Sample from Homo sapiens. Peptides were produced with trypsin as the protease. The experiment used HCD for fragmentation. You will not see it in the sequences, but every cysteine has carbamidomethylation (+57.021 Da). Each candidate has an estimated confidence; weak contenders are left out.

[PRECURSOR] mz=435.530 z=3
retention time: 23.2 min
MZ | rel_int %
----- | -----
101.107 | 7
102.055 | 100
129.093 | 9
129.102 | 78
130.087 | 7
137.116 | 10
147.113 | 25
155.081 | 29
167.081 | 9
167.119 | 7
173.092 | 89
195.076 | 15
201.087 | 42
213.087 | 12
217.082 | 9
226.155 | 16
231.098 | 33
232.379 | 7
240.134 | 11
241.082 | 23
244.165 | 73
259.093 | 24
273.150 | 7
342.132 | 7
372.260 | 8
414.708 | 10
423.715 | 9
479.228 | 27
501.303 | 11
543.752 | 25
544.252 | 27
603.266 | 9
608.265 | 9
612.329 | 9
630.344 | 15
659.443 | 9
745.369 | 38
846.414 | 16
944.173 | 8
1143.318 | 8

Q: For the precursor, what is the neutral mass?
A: 1303.568 Da = 3 × (m/z − 1.00728).

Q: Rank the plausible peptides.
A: AEEETDEEKPK, strong

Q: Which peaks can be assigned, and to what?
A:
102.055	imm E
173.092	a2
129.102	y1-H2O
244.165	y2
201.087	b2
745.369	y6
231.098	int(ET)
544.252	y9-H2O++ iso1
479.228	y8-H2O++
147.113	y1
543.752	y9-H2O++
259.093	int(EE)
241.082	int(EE-H2O)
846.414	y7
226.155	y2-H2O
630.344	y5
213.087	int(ET-H2O)
501.303	y4
414.708	y7-H2O++
217.082	int(TD)
423.715	y7++
612.329	y5-H2O
372.260	y3
130.087	y1-NH3
101.107	imm K

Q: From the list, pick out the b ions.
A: b2.

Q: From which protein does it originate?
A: Ubiquitin carboxyl-terminal hydrolase 25 (USP25, Q9UHP3), residues 282 to 292.

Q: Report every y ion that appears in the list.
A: y1, y2, y3, y4, y5, y6 and y7.

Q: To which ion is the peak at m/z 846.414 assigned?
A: The peak at m/z 846.414 belongs to y7, i.e. the last 7 residues (TDEEKPK), charge 1+.